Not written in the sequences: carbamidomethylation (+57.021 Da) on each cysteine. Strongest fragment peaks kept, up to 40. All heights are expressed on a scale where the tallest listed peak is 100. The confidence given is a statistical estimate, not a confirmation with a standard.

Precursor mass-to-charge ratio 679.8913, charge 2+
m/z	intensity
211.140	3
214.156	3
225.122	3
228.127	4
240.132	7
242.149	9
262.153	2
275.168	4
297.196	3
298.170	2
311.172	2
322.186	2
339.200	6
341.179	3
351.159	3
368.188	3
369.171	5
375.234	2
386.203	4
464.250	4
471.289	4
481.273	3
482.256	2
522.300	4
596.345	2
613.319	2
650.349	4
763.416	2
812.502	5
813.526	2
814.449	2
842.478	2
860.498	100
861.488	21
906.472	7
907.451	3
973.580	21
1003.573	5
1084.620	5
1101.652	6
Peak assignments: {"262.153": "y2", "375.234": "y3", "522.300": "y4", "650.349": "y5", "860.498": "y7", "973.580": "y8", "1101.652": "y9", "386.203": "b4", "596.345": "b6", "842.478": "y7-H2O", "1084.620": "y9-NH3", "240.132": "b3-H2O", "368.188": "b4-H2O", "369.171": "b4-NH3", "481.273": "b5-H2O", "482.256": "b5-NH3", "214.156": "internal LQ-CO", "242.149": "internal LQ", "339.200": "internal QLP"}
Possible peptides:
  GSLQLPLQFLSR 99%
Calculated monoisotopic mass: 1357.7718 Da
Precursor mass error: -2.7 ppm
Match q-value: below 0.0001
Stretches of unproven order: G1-L3, S11-R12

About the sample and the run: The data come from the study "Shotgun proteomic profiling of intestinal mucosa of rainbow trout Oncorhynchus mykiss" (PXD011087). Organism(s): Oncorhynchus mykiss. Recorded for this sample: material: posterior intestinal mucosa; treatment: Yersinia ruckeri biotype 2 (A7959-11) bath exposure; time: 3 days post exposure; extract: FASP tryptic digest. Enzyme: trypsin. MS instrument: TripleTOF 5600.